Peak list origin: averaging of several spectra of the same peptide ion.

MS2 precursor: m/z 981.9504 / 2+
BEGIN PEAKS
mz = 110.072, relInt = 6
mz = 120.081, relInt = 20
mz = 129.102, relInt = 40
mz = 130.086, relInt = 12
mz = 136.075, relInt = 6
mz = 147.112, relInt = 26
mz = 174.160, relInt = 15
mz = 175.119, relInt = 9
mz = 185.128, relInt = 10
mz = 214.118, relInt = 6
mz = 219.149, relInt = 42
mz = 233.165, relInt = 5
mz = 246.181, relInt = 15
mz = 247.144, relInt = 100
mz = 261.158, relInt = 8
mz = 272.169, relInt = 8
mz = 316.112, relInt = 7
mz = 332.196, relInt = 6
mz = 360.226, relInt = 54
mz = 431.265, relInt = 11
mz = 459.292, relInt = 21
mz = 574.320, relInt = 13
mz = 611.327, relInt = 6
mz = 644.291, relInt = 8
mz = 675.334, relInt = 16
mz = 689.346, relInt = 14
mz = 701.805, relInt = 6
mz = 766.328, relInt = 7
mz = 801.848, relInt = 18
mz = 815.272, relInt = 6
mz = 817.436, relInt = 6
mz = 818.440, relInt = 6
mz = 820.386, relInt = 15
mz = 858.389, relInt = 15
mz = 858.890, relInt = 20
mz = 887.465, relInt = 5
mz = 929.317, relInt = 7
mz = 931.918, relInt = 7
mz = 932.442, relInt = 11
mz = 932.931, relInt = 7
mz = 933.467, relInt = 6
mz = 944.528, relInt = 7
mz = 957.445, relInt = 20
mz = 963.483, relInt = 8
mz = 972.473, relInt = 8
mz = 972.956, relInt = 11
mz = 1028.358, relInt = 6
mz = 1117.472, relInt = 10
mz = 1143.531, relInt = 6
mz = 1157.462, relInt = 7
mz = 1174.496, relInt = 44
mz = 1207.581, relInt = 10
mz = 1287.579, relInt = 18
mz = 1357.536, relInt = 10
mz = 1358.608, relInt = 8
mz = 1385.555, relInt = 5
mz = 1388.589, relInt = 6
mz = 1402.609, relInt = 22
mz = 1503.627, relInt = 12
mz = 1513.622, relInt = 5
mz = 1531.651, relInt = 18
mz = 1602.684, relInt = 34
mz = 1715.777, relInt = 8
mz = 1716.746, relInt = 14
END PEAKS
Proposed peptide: VFIAEDLGC(cam)HMDDVN(deam)VK
Reliability: 99%
Other contenders: -
Calculated mass: 1961.8863 Da; Intensity explained: 55%; Bond coverage: 9 of 16; Source protein: 2-C-methyl-D-erythritol 2,4-cyclodiphosphate synthase (ispF, P62617); Residues: 114-130
What each peak is: 110.07 imm H; 120.08 imm F; 129.10 y1-H2O; 130.09 y1-NH3; 147.11 y1; 185.13 int IA; 219.15 a2; 233.17 int FI-CO; 246.18 y2; 247.14 b2; 261.16 int FI; 316.11 int AED; 332.20 int FIA; 360.23 b3; 431.27 b4; 675.33 b6; 801.85 b14++; 858.89 y15++; 972.96 precursor-H2O++; 1157.46 y10-H2O; 1385.56 y12-H2O; 1388.59 b12; 1503.63 b13; 1602.68 b14; 1716.75 y15

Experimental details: The sample was prepared from Escherichia coli. The data were collected using HCD fragmentation.